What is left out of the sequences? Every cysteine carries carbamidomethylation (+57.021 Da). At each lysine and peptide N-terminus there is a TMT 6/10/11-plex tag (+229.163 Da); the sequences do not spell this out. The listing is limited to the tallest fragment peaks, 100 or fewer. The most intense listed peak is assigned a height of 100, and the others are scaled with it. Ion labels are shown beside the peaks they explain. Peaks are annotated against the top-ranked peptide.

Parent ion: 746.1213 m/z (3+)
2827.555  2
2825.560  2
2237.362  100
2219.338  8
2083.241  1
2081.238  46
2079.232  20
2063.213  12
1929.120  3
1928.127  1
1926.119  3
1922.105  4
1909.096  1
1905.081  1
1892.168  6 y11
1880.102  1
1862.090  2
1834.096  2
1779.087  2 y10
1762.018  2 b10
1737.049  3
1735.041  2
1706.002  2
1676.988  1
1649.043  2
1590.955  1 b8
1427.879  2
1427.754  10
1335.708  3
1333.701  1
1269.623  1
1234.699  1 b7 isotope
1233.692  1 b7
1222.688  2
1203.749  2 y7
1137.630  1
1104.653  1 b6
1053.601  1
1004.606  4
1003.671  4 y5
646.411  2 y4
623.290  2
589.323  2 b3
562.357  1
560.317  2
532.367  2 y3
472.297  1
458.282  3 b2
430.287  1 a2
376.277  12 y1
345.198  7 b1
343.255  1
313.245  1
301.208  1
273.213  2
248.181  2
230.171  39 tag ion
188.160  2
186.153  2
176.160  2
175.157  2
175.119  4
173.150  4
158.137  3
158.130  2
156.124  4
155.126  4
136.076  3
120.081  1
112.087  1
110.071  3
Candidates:
  DLMSKAEKNGVK 90%
Mods: only the fixed ones | Monoisotopic mass: 2235.3432 Da | Precursor error: -0.5 ppm | Intensity explained: 23% | Neutral mass: 2235.342 Da

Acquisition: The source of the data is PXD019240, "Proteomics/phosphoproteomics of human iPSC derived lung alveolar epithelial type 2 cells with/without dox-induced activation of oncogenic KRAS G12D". Source organism: Homo sapiens. Sample details: strain: iPSC line with NKX2-1 GFP and SFTPC tdTomato reporters; material: iPSC-derived alveolar epithelial type 2 cells; genotype: doxycycline-inducible KRAS G12D in AAVS1; extract: whole proteome; tmt mix: doxycycline vs vehicle. Enzymatic digestion was performed using trypsin. Instrument: Q Exactive HF-X. Fragment m/z values are singly charged equivalents where a charge could be assigned, and as recorded otherwise.